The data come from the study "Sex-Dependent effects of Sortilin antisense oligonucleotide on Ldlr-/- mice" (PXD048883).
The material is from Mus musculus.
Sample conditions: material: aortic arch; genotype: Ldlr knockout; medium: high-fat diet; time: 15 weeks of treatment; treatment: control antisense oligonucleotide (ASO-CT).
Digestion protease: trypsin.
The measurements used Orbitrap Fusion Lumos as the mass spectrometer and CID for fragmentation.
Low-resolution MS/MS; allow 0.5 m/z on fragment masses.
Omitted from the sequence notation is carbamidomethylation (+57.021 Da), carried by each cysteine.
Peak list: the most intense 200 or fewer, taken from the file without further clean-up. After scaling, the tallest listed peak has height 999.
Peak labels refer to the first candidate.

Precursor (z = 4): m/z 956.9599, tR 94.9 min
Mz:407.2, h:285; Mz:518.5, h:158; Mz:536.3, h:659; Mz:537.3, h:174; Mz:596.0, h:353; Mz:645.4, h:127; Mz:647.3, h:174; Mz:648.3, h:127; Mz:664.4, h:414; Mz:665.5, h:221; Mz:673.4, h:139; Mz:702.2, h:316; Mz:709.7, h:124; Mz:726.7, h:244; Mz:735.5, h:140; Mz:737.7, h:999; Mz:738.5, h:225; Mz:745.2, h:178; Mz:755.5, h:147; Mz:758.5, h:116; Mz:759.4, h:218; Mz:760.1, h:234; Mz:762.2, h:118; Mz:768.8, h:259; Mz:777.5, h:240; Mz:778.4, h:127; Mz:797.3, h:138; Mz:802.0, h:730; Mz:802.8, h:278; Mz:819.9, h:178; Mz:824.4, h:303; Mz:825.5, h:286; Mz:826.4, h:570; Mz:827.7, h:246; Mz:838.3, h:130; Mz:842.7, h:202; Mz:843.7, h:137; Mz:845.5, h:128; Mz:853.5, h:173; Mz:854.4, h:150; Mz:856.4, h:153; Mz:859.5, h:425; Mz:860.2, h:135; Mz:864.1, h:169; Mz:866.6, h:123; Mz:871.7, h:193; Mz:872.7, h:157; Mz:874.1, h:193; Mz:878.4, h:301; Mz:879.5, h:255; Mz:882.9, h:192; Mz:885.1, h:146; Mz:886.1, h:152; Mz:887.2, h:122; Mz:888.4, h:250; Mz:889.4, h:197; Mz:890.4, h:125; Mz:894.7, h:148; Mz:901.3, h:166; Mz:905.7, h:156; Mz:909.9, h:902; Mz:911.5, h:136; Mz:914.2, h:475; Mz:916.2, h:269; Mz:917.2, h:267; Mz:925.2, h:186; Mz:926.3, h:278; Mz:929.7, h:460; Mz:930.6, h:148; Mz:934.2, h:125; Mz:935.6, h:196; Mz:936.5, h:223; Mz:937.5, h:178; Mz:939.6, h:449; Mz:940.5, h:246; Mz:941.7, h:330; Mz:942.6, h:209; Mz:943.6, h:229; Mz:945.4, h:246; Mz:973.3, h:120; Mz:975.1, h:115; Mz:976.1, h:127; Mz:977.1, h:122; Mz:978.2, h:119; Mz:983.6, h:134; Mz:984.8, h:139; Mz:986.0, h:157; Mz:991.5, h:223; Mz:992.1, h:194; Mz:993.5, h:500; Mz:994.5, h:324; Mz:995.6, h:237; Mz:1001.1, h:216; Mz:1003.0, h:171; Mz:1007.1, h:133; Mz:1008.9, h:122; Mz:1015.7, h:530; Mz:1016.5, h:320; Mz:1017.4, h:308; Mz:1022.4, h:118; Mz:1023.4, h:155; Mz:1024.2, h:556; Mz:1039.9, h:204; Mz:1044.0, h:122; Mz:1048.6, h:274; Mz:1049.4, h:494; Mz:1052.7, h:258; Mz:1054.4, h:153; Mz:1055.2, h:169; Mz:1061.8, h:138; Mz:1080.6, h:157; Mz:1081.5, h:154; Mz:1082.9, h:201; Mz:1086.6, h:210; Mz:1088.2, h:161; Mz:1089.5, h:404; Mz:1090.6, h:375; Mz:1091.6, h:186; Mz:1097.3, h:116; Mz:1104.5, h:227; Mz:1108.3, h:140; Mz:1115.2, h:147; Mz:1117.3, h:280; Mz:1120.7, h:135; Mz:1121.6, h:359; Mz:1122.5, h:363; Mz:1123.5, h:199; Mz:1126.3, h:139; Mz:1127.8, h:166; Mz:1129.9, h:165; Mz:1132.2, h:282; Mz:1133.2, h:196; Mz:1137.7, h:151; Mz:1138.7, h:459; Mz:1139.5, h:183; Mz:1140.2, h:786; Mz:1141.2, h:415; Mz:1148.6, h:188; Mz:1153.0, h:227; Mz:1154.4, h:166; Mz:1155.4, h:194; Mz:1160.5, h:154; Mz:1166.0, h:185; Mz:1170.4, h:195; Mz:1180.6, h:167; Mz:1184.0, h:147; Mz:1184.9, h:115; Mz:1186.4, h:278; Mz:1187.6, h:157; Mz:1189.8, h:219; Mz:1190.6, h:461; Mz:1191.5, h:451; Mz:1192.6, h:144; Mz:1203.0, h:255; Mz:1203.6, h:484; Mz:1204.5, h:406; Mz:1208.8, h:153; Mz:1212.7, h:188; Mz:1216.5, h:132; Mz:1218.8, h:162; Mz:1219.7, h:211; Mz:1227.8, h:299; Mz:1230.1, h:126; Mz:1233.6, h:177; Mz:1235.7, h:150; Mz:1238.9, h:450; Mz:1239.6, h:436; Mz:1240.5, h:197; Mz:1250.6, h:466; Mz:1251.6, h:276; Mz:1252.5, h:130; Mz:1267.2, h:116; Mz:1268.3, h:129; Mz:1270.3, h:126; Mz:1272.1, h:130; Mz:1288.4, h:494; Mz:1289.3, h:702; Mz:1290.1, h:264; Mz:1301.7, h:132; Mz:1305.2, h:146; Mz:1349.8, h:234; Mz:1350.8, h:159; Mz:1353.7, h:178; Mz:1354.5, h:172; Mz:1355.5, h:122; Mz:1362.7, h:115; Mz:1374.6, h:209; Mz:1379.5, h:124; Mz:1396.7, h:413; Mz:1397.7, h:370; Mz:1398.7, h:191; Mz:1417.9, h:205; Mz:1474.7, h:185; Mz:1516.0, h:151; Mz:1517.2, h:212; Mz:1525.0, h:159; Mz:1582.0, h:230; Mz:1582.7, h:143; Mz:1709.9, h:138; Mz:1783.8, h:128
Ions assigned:
* 407.2 = y3 +FLK
* 536.3 = y4 +E
* 664.4 = y5 +Q
* 777.5 = y6 +L
* 993.5 = y8 +DT
* 1121.6 = y9 +Q
* 1250.6 = y10 +E
* 1349.8 = y11 +V
* 1267.2 = y21^2
* 1015.7 = b18^2
* 1138.7 = b20^2 +FV
* 1238.9 = b22^2 +EA
* 1288.4 = b23^2 +V
* 1709.9 = b30^2
* 878.4 = y7 or b9
* 537.3 = y4 isotope
* 665.5 = y5 isotope
* 778.4 = y6 isotope
* 994.5 = y8 isotope
* 1251.6 = y10 isotope
* 1350.8 = y11 isotope
Assignment: ATPPQIVNGNHYCGDYELFVEAVEQDTLQEFLK
Confidence in the match: near certain
PTMs: only the fixed ones | Error: +1.7 ppm | Matched intensity: 15% | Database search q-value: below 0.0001 | From protein: SH3 domain-binding glutamic acid-rich-like protein 3 (Sh3bgrl3, Q91VW3) | Organism: Mus musculus | Neutral mass: 3823.810 Da